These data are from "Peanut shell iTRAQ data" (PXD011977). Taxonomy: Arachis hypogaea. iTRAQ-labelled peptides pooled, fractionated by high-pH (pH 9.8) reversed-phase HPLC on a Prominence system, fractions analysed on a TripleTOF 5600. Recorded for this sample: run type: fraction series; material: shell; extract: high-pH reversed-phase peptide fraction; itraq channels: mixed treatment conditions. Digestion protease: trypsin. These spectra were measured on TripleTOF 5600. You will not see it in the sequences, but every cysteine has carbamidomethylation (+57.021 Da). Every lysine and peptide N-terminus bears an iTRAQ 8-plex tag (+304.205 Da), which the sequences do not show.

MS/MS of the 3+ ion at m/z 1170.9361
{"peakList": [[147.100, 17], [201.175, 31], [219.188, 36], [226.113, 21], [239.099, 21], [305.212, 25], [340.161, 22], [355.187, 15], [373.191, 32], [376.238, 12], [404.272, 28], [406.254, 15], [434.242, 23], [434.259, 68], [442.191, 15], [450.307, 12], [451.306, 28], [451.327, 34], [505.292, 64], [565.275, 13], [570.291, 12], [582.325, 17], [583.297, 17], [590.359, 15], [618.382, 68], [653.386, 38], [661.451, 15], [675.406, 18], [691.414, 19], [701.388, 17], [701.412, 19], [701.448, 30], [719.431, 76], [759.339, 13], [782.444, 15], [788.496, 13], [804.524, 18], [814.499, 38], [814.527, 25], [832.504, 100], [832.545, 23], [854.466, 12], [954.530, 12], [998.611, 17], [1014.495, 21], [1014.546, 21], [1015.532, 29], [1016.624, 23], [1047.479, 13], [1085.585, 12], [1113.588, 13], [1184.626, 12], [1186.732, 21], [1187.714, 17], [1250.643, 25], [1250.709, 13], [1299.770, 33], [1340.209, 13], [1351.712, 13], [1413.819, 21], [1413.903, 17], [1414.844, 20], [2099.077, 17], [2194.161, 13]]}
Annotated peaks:
451.327 → y1
653.386 → y3
1014.495 → y6
1113.588 → y7
1250.643 → y8
1351.712 → y9
1340.209 → y21++
434.259 → b1
505.292 → b2
618.382 → b3
719.431 → b4
832.504 → b5
1186.732 → b9
1299.770 → b10
1413.819 → b11
701.412 → b4-H2O
814.499 → b5-H2O
406.254 → a1
804.524 → a5
373.191 → int. PQF
Candidate: EALTLPSIGINPQFINFTHVTMESDK
Estimated probability: 90%
Molecular formula: C144[13C]14H252N38[15N]2O47S | Monoisotopic mass: 3509.8690 Da | Cleavages seen: 14 of 25 | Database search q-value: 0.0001 | Precursor neutral mass: 3509.786 Da | Order not fixed by the main ion series: P6-G9, P12-F17, T21-E23, S24-D25